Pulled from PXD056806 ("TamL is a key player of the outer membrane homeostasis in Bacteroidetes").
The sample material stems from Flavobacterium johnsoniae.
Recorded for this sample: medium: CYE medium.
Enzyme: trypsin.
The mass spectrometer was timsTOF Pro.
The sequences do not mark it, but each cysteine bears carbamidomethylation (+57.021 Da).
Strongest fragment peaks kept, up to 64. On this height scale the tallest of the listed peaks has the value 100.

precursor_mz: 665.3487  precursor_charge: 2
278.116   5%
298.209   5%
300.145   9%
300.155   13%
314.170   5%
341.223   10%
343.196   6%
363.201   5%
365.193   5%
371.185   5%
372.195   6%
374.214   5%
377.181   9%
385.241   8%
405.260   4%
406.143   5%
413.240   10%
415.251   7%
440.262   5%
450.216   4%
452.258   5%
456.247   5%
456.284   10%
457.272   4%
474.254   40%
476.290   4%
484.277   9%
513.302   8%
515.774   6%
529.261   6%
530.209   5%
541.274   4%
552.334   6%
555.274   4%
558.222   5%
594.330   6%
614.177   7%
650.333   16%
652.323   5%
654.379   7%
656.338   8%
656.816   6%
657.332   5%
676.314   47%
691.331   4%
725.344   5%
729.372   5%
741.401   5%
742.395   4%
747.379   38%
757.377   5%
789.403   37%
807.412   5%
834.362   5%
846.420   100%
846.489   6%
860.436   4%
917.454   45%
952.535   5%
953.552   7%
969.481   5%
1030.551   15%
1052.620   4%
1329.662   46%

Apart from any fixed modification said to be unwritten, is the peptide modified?
No.

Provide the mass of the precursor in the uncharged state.
First m/z − 1.00728, then × 2: 1328.683 Da.

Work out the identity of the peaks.
y8: 846.420
y6: 676.314
y9: 917.454
y4: 474.254
y7: 789.403
y10: 1030.551
b3: 300.155
b4: 413.240
a5: 456.284
b5: 484.277
a4: 385.241
p-18^2+: 656.338
b7: 654.379
y10^2+: 515.774
b8: 741.401
y4-18: 456.247
ELA internal: 314.170

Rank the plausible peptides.
LGELAGISDPETK
Reliability: almost certain, 99%
Other candidates: none close

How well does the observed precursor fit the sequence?
Against the calculated m/z of 665.3485, the error is +0.4 ppm.

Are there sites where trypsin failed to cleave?
No site was missed.

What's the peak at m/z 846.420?
m/z 846.420 is due to y8, that is, the last 8 residues (GISDPETK), charge 1+.